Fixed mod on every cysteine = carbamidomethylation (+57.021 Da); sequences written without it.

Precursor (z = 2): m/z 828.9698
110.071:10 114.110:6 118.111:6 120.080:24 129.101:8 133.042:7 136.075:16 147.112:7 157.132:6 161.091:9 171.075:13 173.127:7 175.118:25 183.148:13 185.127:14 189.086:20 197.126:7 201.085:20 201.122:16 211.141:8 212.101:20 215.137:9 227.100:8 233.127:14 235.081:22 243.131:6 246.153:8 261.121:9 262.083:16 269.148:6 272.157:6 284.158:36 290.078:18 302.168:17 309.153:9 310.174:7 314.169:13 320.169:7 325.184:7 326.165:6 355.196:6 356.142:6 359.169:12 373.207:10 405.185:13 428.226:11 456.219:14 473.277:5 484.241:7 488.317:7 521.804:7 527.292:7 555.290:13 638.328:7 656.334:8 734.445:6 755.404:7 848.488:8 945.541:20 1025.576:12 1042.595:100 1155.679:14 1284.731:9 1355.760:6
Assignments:
175.118 → y(1)
488.317 → y(4)
734.445 → y(6)
848.488 → y(7)
945.541 → y(8)
473.277 → y(8)++
1042.595 → y(9)
521.804 → y(9)++
1155.679 → y(10)
1284.731 → y(11)
1355.760 → y(12)
189.086 → b(2)
302.168 → b(3)
373.207 → b(4)
1025.576 → y(9)-NH3
171.075 → b(2)-H2O
284.158 → b(3)-H2O
355.196 → b(4)-H2O
484.241 → b(5)-H2O
161.091 → a(2)
157.132 → internal LA-CO
173.127 → internal SL-CO
183.148 → internal LP-CO
185.127 → internal LA
201.085 → internal AE
201.122 → internal SL
211.141 → internal LP
212.101 → internal PN
215.137 → internal EL-CO
243.131 → internal EL
272.157 → internal SLA
309.153 → internal PPN
314.169 → internal LAE
359.169 → internal PNF
456.219 → internal PPNF
555.290 → internal PPNFV
656.334 → internal PPNFVT
120.080 → F immonium
Peptide matches:
1. TSLAELPPNFVTVLR (prob. 0.99)
Modifications: none
Formula: C76H125N19O22
Mass error: +0.2 ppm
Matched intensity: 69%
Bonds covered: 10 of 14
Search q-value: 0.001
Protein: Uncharacterized protein (CSKR_104209, A0A8T1M5X9)
Organism: Clonorchis sinensis
Observed mass: 1655.925 Da
Residues whose order the peaks leave open: T1-S2, F10-V11, T12-L14

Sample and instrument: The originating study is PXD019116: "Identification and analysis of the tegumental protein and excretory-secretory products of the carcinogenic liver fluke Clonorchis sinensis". Species listed for the study: Rattus norvegicus and Clonorchis sinensis. Sample details: time: adult stage. Protein cleavage by trypsin. Mass spectrometer used: LTQ Orbitrap Elite.